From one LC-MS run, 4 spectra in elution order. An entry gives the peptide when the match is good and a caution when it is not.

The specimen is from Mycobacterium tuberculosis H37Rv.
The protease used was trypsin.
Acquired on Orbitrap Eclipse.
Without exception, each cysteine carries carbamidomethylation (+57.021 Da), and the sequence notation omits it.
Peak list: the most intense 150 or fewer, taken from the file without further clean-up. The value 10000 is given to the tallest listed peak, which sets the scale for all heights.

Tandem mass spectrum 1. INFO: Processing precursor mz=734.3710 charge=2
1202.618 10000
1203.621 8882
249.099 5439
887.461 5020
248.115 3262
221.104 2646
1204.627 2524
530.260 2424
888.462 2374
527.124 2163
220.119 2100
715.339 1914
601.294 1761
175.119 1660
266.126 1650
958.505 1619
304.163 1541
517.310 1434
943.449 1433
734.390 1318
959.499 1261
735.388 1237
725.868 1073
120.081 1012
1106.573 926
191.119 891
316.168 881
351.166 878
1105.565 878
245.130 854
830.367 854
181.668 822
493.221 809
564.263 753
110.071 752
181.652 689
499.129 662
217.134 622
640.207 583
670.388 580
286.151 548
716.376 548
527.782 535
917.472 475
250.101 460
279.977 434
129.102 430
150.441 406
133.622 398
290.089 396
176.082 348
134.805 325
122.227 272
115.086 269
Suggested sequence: QHPFAPASDTAGLR
Estimated probability: 90%
Peak identities: 110.071: imm. H; 120.081: imm. F; 175.119: y1; 217.134: internal PF-CO; 245.130: internal PF; 248.115: b2-H2O; 249.099: b2-NH3; 250.101: b2-NH3 iso1; 266.126: b2; 316.168: internal PFA; 493.221: b4-NH3; 517.310: y5; 564.263: b5-NH3; 887.461: y9; 888.462: y9 iso1; 958.505: y10; 1105.565: y11; 1106.573: y11 iso1; 1202.618: y12; 1203.621: y12 iso1; 1204.627: y12 iso2

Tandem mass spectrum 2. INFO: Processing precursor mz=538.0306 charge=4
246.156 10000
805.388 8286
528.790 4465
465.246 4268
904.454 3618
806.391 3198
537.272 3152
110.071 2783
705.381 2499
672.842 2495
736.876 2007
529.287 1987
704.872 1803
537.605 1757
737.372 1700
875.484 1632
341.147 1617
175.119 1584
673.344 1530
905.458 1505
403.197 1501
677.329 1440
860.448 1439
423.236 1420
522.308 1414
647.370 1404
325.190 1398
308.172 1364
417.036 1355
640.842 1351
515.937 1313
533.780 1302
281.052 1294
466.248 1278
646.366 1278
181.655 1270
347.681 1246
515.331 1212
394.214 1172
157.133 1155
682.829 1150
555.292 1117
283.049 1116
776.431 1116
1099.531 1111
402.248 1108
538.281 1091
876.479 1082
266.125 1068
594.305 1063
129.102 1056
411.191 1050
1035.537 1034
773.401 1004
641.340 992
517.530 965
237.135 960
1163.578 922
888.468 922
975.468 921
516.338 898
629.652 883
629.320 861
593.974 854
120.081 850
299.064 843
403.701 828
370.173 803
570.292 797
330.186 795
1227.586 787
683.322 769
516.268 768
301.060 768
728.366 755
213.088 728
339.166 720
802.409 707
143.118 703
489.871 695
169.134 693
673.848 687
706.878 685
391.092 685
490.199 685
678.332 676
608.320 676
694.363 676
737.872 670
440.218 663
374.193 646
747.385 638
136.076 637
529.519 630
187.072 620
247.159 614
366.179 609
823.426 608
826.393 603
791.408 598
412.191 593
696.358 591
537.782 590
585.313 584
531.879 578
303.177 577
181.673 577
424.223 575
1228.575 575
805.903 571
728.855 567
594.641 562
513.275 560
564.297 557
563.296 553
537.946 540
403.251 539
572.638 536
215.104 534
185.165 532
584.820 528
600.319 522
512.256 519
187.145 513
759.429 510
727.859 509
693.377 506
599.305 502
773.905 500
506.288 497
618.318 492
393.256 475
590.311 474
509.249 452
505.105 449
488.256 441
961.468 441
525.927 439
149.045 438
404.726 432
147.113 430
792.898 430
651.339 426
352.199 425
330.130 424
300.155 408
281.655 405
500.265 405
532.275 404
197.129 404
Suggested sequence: QGAIAVHQFEIM(+15.99)PRPPDAR
Estimated probability: 90%
Peak identities: 110.071: imm. H; 120.081: imm. F; 175.119: y1; 246.156: y2; 247.159: y2 iso1; 308.172: internal AVH; 330.186: b7-H2O++; 347.681: y6-NH3++; 352.199: b4-H2O; 394.214: b8-H2O++; 404.726: y7++; 423.236: b5-H2O; 424.223: b5-NH3; 440.218: y4-H2O; 522.308: b6-H2O; 532.275: b14+++; 533.780: parent-NH3++++; 555.292: y5; 563.296: internal PRPPD; 570.292: y14+++; 590.311: y10-H2O++; 593.974: y15+++; 594.305: y15+++ iso1; 594.641: y15+++ iso2; 599.305: y10++; 640.842: y11-CH4SO++; 641.340: y11-CH4SO++ iso1; 672.842: y11++; 673.344: y11++ iso1; 673.848: y11++ iso2; 693.377: y6-H2O; 694.363: y6-NH3; 704.872: y12-CH4SO++; 705.381: y12-CH4SO++ iso1; 727.859: y12-H2O++; 728.366: y12-NH3++; 736.876: y12++; 737.372: y12++ iso1; 737.872: y12++ iso2; 773.401: y13-CH4SO++; 773.905: y13-CH4SO++ iso1; 791.408: y7-NH3; 805.388: y13++

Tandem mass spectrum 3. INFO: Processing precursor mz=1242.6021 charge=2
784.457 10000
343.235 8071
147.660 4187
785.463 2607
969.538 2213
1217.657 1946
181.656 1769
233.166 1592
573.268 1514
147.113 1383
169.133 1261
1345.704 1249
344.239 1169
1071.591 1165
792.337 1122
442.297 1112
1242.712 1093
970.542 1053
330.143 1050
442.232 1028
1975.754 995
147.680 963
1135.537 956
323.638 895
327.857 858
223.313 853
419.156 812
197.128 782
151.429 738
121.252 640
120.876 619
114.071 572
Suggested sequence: FLSQNMM(+15.99)AAEQFTGQPGSTVPVK
Estimated probability: 60%
Other contenders: FLSQNM(+15.99)MAAEQFTGQPGSTVPVK (prob. 30%)
Peak identities (first sequence): 147.113: y1; 169.133: internal VP-CO; 197.128: internal VP; 233.166: a2; 330.143: internal SQN; 343.235: y3; 344.239: y3 iso1; 442.232: internal PGSTV; 573.268: b5-NH3; 784.457: y8; 785.463: y8 iso1; 969.538: y10; 970.542: y10 iso1; 1217.657: y12; 1345.704: y13

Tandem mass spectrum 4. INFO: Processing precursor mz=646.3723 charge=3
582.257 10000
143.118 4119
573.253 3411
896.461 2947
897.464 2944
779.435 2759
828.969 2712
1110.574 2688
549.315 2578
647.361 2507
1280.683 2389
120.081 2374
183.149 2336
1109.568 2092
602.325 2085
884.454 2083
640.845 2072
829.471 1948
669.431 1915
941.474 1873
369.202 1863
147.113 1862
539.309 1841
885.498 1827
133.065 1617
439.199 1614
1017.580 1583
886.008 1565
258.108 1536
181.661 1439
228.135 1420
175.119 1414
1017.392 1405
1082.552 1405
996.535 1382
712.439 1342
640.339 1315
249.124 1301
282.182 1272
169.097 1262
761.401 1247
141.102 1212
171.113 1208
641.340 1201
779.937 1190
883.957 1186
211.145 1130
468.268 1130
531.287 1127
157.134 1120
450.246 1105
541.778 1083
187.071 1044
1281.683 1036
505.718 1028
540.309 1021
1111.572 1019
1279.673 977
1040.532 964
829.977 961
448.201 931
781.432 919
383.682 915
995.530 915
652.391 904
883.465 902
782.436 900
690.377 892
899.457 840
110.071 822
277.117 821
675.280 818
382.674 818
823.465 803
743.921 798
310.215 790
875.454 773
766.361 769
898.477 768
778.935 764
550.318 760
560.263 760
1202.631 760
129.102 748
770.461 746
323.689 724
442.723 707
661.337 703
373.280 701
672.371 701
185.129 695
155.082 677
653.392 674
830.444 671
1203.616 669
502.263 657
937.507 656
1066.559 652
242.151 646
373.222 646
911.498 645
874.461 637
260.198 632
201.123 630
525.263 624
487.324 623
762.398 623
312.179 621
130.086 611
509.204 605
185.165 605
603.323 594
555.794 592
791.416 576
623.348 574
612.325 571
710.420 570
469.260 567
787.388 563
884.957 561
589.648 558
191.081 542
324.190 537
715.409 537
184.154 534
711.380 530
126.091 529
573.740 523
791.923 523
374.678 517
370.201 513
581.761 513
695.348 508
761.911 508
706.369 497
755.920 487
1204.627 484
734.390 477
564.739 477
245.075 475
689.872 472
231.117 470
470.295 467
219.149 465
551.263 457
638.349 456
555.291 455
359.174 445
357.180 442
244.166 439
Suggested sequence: APLVAAVLHQNPLTHLDK
Estimated probability: 90%
Peak identities: 110.071: imm. H; 129.102: y1-H2O; 130.086: y1-NH3; 141.102: a2; 147.113: y1; 169.097: b2; 282.182: b3; 469.260: y8++; 549.315: b11-NH3++; 778.935: y14++; 823.465: y7; 937.507: y8; 1202.631: y10